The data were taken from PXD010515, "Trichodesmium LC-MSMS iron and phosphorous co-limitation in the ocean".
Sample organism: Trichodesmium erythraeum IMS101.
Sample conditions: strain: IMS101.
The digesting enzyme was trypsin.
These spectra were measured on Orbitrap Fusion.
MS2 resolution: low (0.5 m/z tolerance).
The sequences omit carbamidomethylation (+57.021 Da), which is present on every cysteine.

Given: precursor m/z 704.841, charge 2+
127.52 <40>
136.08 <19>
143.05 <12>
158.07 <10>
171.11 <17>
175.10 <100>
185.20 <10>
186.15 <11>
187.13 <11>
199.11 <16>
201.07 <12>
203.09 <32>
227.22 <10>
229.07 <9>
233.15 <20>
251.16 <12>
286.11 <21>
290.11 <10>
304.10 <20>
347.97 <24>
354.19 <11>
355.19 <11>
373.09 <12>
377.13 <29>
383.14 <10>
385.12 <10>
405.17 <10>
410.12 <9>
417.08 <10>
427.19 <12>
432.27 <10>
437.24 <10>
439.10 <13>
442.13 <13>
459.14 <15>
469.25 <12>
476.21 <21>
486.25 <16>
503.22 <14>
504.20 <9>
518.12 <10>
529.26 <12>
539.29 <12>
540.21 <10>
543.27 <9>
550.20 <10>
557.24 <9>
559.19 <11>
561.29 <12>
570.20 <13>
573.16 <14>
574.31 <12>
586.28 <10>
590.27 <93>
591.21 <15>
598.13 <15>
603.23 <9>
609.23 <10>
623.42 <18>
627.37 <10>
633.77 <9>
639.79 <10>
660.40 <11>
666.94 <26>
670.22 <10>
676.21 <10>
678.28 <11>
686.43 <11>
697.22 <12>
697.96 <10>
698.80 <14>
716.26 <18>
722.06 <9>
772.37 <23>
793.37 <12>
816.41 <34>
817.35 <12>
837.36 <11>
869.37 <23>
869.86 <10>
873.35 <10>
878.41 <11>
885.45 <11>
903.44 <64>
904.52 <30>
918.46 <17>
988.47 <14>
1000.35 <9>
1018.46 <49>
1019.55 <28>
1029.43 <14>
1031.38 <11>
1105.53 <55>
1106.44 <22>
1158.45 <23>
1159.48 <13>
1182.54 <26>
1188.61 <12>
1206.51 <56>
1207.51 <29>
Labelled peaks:
- 290.11: y2
- 377.13: y3
- 476.21: y4
- 590.27: y5
- 816.41: y7
- 903.44: y8
- 1018.46: y9
- 1105.53: y10
- 1206.51: y11
- 203.09: b2
- 304.10: b3
- 158.07: y1-17
- 459.14: y4-17
- 885.45: y8-18
- 286.11: b3-18
- 373.09: b4-18
- 175.10: y1 or a2
- 591.21: y5+i
- 817.35: y7+i
- 904.52: y8+i
- 1019.55: y9+i
- 1106.44: y10+i
- 1207.51: y11+i
Best hit: AMTSDSLINVSDR (prob. 0.99)
Formula: C56H97N17O23S; Theoretical neutral mass: 1407.6664 Da; Intensity explained: 43%; Bond coverage: 9 of 12; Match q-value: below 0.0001; Protein match: NYN domain-containing protein (Tery_1805, Q114L2); Position in protein: 157-169; Protein's organism: Trichodesmium erythraeum; Precursor neutral mass: 1407.667 Da